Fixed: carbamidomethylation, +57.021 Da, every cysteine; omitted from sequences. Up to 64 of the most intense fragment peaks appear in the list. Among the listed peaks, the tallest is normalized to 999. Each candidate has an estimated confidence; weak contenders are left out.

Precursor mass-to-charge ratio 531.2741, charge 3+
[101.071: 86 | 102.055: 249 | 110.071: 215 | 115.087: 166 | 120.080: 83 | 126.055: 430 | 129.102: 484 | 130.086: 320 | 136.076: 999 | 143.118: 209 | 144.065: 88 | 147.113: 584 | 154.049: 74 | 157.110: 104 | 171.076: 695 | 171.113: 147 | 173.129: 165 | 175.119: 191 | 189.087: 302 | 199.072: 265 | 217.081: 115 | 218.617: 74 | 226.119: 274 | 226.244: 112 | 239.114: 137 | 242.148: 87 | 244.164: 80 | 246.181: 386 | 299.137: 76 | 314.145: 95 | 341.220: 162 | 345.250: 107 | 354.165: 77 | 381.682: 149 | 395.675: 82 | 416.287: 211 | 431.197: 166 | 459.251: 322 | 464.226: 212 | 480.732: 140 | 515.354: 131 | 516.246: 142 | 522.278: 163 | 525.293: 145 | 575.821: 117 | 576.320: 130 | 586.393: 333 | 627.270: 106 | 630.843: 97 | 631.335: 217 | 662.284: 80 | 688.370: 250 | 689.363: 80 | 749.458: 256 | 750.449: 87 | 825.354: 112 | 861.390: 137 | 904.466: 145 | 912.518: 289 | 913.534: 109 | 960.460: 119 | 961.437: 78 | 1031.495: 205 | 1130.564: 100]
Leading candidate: ESPQTHYYAVAVVK
Confidence in the match: 0.99
Formula: C73H110N18O22
Precursor mass error: -2.3 ppm
Share of listed intensity explained: 65%
Observed mass: 1590.800 Da
Order not shown by the fragments: E1-S2, P3-Q4
Annotated peaks: {"101.071": "immonium Q", "102.055": "a1", "110.071": "immonium H", "129.102": "y1-H2O", "130.086": "y1-NH3", "136.076": "immonium Y", "143.118": "internal AV-CO", "147.113": "y1", "171.113": "internal AV", "173.129": "y3^2", "189.087": "a2", "199.072": "b2-H2O", "217.081": "b2", "226.119": "internal PQ", "239.114": "internal TH", "242.148": "internal AVA", "246.181": "y2", "341.220": "internal AVAV", "345.250": "y3", "416.287": "y4", "459.251": "y12^3", "464.226": "internal PQTH", "515.354": "y5", "525.293": "y9^2", "575.821": "y10^2", "576.320": "y10^2 M+1", "586.393": "y6", "630.843": "y11-H2O^2", "631.335": "y11-NH3^2", "662.284": "b6-H2O", "688.370": "y12^2", "749.458": "y7", "825.354": "b7-H2O", "912.518": "y8"}

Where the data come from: The proteins underwent trypsin digestion. Acquisition was done on Orbitrap Exploris 480.